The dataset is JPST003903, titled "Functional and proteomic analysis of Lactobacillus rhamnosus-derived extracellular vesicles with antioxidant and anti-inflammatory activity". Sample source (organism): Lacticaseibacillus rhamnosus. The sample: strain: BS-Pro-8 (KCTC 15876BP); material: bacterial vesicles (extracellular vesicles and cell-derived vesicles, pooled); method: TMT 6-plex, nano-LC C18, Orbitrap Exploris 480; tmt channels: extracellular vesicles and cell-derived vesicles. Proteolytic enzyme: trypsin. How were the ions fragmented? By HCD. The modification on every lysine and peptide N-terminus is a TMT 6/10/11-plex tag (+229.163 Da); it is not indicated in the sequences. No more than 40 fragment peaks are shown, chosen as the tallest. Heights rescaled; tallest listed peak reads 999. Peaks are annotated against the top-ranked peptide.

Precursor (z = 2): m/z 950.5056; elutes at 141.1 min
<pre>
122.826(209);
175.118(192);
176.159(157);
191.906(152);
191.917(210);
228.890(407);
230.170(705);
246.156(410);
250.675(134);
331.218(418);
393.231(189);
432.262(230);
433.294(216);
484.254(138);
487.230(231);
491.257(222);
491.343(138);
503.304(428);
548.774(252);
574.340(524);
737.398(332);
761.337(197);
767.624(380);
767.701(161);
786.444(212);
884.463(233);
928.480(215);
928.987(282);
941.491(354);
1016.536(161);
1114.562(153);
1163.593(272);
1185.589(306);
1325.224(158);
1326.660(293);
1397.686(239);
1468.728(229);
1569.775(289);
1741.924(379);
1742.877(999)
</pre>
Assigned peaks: y1+ (175.118), y2+ (246.156), y7+ (786.444), y9+ (1016.536), y10+ (1163.593), y11+ (1326.660), y12+ (1397.686), y13+ (1468.728), y14+ (1569.775), b1+ (331.218), b2+ (432.262), b3+ (503.304), b4+ (574.340), b5+ (737.398), b6+ (884.463), b8+ (1114.562), b9+ (1185.589), prec-H2O++ (941.491), intact tag (230.170)
Sequences that fit:
  TTAAYFTEAILNEAR - 99%
Modified residues: only the fixed ones | Matched intensity: 52% | Bond coverage: 10 of 14 | Source protein: UDP-N-acetylmuramyl-tripeptide synthetase (murE, A0A7Y7UI80) | Location: 121-135 | Observed mass: 1898.997 Da